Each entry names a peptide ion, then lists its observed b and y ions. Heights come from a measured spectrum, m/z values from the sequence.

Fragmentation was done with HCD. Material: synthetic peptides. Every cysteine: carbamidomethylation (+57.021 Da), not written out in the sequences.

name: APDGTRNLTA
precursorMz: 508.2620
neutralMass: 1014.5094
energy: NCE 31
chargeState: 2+
mass: [472.743, 847.427, 732.400, 463.738, 191.103, 825.421, 944.480, 169.097, 413.214, 712.337, 284.124, 675.378, 926.469, 356.672, 574.331, 341.146]
I: [1.000, 0.880, 0.440, 0.250, 0.220, 0.180, 0.150, 0.130, 0.120, 0.080, 0.070, 0.060, 0.040, 0.030, 0.030, 0.020]
ann: ["y9(2+)", "y8", "y7", "b9(2+)", "y2", "b8", "y9", "b2", "b8(2+)", "b7", "b3", "y6", "b9", "b7(2+)", "y5", "b4"]

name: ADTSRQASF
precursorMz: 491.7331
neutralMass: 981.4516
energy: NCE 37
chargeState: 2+
mass: [166.086, 796.395, 253.118, 695.347, 187.071, 659.311, 730.348, 817.380, 911.422, 531.252, 608.315, 288.119, 330.159, 456.215, 409.194]
I: [1.000, 0.530, 0.450, 0.330, 0.250, 0.220, 0.190, 0.170, 0.170, 0.150, 0.090, 0.030, 0.020, 0.020, 0.010]
ann: ["y1", "y7", "y2", "y6", "b2", "b6", "b7", "b8", "y8", "b5", "y5", "b3", "b6(2+)", "y8(2+)", "b8(2+)"]

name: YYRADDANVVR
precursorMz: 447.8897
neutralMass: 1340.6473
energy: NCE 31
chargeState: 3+
mass: [589.799, 487.299, 274.187, 373.256, 784.326, 175.119, 508.268, 855.363, 392.667, 969.406, 558.336, 669.299, 335.153, 483.235, 673.363, 187.132, 327.134, 554.272, 485.207, 859.427, 242.121, 244.153, 428.185, 788.390]
I: [1.000, 0.980, 0.920, 0.810, 0.790, 0.550, 0.350, 0.270, 0.220, 0.210, 0.200, 0.170, 0.070, 0.070, 0.070, 0.040, 0.040, 0.040, 0.030, 0.030, 0.020, 0.020, 0.020, 0.020]
ann: ["y10(2+)", "y4", "y2", "y3", "b6", "y1", "y9(2+)", "b7", "b6(2+)", "b8", "y5", "b5", "b5(2+)", "b3", "y6", "y3(2+)", "b2", "b4", "b8(2+)", "y8", "b3(2+)", "y4(2+)", "b7(2+)", "y7"]